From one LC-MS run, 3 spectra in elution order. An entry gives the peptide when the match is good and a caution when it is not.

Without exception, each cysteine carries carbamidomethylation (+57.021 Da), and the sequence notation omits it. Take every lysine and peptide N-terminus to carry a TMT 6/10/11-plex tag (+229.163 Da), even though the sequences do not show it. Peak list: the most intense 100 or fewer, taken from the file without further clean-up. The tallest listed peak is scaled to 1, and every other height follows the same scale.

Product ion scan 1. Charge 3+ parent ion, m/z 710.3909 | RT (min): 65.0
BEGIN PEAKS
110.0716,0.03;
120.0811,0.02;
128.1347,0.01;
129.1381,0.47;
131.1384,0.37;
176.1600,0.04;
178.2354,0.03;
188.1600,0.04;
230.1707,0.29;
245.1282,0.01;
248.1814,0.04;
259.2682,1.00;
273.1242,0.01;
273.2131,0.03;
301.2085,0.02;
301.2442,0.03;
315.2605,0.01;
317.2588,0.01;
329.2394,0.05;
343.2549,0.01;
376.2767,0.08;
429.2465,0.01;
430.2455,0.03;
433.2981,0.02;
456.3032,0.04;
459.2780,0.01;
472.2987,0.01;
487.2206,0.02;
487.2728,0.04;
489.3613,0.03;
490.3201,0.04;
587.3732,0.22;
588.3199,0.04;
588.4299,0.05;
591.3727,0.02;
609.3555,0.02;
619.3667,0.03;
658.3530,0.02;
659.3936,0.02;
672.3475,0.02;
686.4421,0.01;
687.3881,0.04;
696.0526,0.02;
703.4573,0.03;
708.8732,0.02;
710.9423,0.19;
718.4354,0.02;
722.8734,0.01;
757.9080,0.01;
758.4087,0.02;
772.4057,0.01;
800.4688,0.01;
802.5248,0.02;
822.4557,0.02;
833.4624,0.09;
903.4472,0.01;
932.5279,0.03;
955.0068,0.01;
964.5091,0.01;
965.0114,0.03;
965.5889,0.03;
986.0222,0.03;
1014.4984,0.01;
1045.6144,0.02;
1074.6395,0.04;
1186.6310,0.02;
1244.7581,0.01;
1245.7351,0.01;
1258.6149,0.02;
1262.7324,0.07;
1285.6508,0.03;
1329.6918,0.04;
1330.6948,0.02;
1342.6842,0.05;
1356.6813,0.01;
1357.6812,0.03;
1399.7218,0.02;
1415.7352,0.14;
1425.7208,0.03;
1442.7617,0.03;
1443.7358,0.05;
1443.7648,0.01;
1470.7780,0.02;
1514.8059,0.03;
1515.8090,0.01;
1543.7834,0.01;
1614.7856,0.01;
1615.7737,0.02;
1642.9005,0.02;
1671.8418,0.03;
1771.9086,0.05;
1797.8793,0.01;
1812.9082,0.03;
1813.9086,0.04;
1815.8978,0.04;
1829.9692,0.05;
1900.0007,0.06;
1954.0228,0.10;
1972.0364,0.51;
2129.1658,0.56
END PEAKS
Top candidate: no peptide assigned

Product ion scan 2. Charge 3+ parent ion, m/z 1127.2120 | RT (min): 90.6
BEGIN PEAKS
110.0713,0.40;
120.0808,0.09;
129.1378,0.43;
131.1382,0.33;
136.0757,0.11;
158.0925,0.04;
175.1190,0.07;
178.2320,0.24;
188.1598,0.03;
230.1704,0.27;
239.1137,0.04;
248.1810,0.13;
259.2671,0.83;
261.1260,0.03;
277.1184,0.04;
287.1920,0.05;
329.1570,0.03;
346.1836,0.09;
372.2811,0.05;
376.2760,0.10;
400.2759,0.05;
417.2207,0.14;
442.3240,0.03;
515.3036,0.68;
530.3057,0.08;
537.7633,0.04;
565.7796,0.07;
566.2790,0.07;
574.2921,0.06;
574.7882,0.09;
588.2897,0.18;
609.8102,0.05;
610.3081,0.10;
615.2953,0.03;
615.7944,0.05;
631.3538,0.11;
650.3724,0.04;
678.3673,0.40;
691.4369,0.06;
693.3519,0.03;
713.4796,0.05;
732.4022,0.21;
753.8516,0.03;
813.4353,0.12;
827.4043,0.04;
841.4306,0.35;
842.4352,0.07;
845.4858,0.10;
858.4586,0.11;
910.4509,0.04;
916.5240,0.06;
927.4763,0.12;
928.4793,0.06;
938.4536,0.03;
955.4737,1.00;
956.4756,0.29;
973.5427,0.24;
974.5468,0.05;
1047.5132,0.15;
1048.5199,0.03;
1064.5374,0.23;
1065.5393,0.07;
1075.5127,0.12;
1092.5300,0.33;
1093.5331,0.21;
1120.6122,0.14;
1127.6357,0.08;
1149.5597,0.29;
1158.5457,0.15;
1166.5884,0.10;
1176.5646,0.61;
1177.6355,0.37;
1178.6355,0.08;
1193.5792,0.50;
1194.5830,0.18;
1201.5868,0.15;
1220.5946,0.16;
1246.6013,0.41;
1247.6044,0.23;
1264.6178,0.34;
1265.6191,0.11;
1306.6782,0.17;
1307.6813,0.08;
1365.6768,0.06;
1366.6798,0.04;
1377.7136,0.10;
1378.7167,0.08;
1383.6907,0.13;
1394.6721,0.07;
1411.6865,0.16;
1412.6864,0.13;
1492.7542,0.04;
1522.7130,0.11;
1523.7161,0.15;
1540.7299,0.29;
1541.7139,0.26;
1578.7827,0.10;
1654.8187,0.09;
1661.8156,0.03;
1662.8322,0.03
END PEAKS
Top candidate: GLDYYNHTAFEIM[Oxidation]SNAEGFGAITTLAGGGR with an M+1 precursor - fairly confident, 85%; or GLDYYNHTAFEIM[Oxidation]SN[Deamidated]AEGFGAITTLAGGGR - doubtful, 10%
The 1 Da shift has two readings: isotope or deamidation.
Formula: C146[13C]4H225N38[15N]O48S
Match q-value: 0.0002
From protein: Histidine--tRNA ligase (hisS, O32039)
Protein positions: 259-288
Peak assignments under the best match:
* 110.07 = imm. H
* 120.08 = imm. F
* 129.14 = reporter ion
* 131.14 = reporter ion
* 136.08 = imm. Y
* 158.09 = y_1-NH3+
* 175.12 = y_1+
* 230.17 = tag ion
* 239.11 = HT internal
* 261.13 = IM[Oxidation] internal
* 277.12 = FE internal
* 287.19 = b_1+
* 329.16 = y_4-NH3+
* 346.18 = y_4+
* 372.28 = a_2+
* 400.28 = b_2+
* 417.22 = y_5+
* 515.30 = b_3+
* 530.31 = y_6+
* 537.76 = b_7-H2O++
* 588.29 = b_8-H2O++
* 631.35 = y_7+
* 650.37 = a_4+
* 678.37 = b_4+
* 732.40 = y_8+
* 813.44 = a_5+
* 827.40 = b_12++
* 841.43 = b_5+
* 842.44 = b_5+ M+1
* 845.49 = y_9+
* 916.52 = y_10+
* 927.48 = a_6+
* 928.48 = a_6+ M+1
* 938.45 = b_6-NH3+
* 955.47 = b_6+
* 956.48 = b_6+ M+1
* 973.54 = y_11+
* 974.55 = y_11+ M+1
* 1064.54 = a_7+
* 1065.54 = a_7+ M+1
* 1075.51 = b_7-NH3+
* 1092.53 = b_7+
* 1093.53 = b_7+ M+1
* 1120.61 = y_12+
* 1176.56 = b_8-NH3+
* 1177.64 = y_13+
* 1178.64 = y_13+ M+1
* 1193.58 = b_8+
* 1194.58 = b_8+ M+1
* 1246.60 = b_9-H2O+
* 1247.60 = b_9-H2O+ M+1
* 1264.62 = b_9+
* 1265.62 = b_9+ M+1
* 1306.68 = y_14+
* 1307.68 = y_14+ M+1
* 1377.71 = y_15+
* 1378.72 = y_15+ M+1
* 1383.69 = a_10+
* 1394.67 = b_10-NH3+
* 1411.69 = b_10+
* 1412.69 = b_10+ M+1
* 1522.71 = b_11-H2O+
* 1523.72 = b_11-NH3+
* 1540.73 = b_11+
* 1578.78 = y_17+

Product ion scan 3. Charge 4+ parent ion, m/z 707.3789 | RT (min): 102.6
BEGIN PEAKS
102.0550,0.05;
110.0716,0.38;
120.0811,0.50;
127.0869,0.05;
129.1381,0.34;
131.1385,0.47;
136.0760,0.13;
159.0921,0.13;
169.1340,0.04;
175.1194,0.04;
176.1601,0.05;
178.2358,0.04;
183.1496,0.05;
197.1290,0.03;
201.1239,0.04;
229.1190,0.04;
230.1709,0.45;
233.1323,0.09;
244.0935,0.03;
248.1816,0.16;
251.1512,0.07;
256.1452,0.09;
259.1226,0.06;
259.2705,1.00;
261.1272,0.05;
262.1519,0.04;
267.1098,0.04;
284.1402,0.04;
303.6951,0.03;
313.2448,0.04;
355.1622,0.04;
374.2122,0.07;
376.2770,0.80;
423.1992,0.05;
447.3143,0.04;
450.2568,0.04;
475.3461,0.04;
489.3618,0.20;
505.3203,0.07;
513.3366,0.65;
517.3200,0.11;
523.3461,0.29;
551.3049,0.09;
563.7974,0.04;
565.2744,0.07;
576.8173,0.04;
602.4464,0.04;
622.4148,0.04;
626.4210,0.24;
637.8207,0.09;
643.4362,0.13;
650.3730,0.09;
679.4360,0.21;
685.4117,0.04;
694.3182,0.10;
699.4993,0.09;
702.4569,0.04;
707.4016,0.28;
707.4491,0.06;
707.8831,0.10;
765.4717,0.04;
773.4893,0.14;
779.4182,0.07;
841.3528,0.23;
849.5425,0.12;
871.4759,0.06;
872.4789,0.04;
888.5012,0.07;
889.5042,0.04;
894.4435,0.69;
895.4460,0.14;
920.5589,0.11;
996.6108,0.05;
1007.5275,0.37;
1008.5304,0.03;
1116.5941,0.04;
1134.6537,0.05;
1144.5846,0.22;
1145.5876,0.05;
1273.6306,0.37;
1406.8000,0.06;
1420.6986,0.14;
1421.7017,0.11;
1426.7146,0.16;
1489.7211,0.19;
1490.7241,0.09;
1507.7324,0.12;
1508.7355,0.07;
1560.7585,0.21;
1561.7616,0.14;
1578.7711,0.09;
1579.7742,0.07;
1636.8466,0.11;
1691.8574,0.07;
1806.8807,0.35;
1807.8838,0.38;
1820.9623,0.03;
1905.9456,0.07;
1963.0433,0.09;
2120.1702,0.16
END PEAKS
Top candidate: GYTVEDLHEFSAIDVFFLHK with an M+1 precursor - confident, 99%
Formula: C128[13C]8H199N27[15N]2O36
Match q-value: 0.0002
From protein: Carbamoyl phosphate synthase pyrimidine-specific large chain (pyrAB, P25994)
Protein positions: 442-461
Peak assignments:
* 102.06 = imm. E
* 110.07 = imm. H
* 120.08 = imm. F
* 129.14 = reporter ion
* 131.14 = reporter ion
* 136.08 = imm. Y
* 201.12 = TV internal
* 229.12 = VE internal
* 230.17 = tag ion
* 251.15 = LH internal
* 267.11 = HE internal
* 376.28 = y_1+
* 450.26 = b_2+
* 513.34 = y_2+
* 551.30 = b_3+
* 563.80 = b_8-H2O++
* 626.42 = y_3+
* 650.37 = b_4+
* 773.49 = y_4+
* 779.42 = b_5+
* 894.44 = b_6+
* 895.45 = b_6+ M+1
* 920.56 = y_5+
* 1007.53 = b_7+
* 1008.53 = b_7+ M+1
* 1116.59 = a_8+
* 1134.65 = y_7+
* 1144.58 = b_8+
* 1145.59 = b_8+ M+1
* 1273.63 = b_9+
* 1420.70 = b_10+
* 1421.70 = b_10+ M+1
* 1489.72 = b_11-H2O+
* 1490.72 = b_11-H2O+ M+1
* 1507.73 = b_11+
* 1508.74 = b_11+ M+1
* 1560.76 = b_12-H2O+
* 1561.76 = b_12-H2O+ M+1
* 1578.77 = b_12+
* 1579.77 = b_12+ M+1
* 1691.86 = b_13+
* 1806.88 = b_14+
* 1807.88 = b_14+ M+1
* 1905.95 = b_15+

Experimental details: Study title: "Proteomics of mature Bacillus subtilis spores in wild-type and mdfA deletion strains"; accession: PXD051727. The analysed material came from Bacillus subtilis PY79. Spores lysed in 8 M urea, reduced with TCEP, alkylated with chloroacetamide, digested with LysC and trypsin, C18 desalted, TMT10plex labelled, high-pH reversed-phase fractionated into 8 fractions; nano-UPLC C18 with Orbitrap Fusion Lumos HCD data-dependent acquisition. Experimental condition: strain: PY79; material: mature spores; extract: high pH reversed-phase peptide fraction; fraction: 5. The protein sample was treated with trypsin for digestion.